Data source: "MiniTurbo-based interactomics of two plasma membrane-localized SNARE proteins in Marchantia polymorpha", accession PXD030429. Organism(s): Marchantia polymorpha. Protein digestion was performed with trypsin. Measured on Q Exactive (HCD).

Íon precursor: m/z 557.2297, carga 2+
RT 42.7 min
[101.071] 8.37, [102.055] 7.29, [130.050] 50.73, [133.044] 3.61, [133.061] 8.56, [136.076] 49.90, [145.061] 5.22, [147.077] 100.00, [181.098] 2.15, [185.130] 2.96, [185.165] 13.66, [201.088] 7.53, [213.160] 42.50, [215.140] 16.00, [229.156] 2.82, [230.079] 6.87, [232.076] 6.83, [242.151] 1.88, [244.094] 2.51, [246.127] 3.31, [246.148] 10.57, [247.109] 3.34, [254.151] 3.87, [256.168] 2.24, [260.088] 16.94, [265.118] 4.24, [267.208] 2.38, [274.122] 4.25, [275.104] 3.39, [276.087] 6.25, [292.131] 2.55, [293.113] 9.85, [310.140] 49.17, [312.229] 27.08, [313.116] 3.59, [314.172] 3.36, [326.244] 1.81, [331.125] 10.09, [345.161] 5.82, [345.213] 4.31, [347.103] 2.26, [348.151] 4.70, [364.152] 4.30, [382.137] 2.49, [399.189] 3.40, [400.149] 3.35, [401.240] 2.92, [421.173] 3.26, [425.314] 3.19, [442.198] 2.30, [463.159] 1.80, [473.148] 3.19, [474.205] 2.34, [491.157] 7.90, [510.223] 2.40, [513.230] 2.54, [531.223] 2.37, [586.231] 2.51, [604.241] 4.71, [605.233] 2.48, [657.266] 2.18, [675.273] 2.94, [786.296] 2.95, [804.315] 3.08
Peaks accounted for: 101.07 [imm. Q], 102.06 [imm. E], 130.05 [y1-NH3], 133.04 [imm. C(cam)], 136.08 [imm. Y], 145.06 [b2], 147.08 [y1], 185.13 [int(IA)], 201.09 [int(AE)], 232.08 [int(AC(+57.02))], 244.09 [int(GDA)], 246.13 [int(C(+57.02)I-CO)], 260.09 [b3], 274.12 [int(C(+57.02)I)], 292.13 [y2-H2O], 293.11 [y2-NH3], 310.14 [y2], 313.12 [b4-H2O], 314.17 [int(IAE)], 331.13 [b4], 345.16 [int(AC(+57.02)I)], 347.10 [int(DAC(+57.02))], 364.15 [int(AEY)], 421.17 [y3-H2O], 463.16 [a5], 473.15 [b5-H2O], 474.21 [int(C(+57.02)IAE)], 491.16 [b5], 510.22 [y4], 586.23 [b6-H2O], 604.24 [b6], 657.27 [b7-H2O], 675.27 [b7], 804.32 [b8]
Candidate peptides:
1. SGDAC(+57.02)IAEYQ - 99%
Molecular formula: C45H68N12O19S
Calculated mass: 1112.4444 Da
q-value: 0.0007
Protein match: Bifunctional ligase/repressor BirA (birA, P06709)
Observed mass: 1112.445 Da
Order not fixed by the main ion series: S1-G2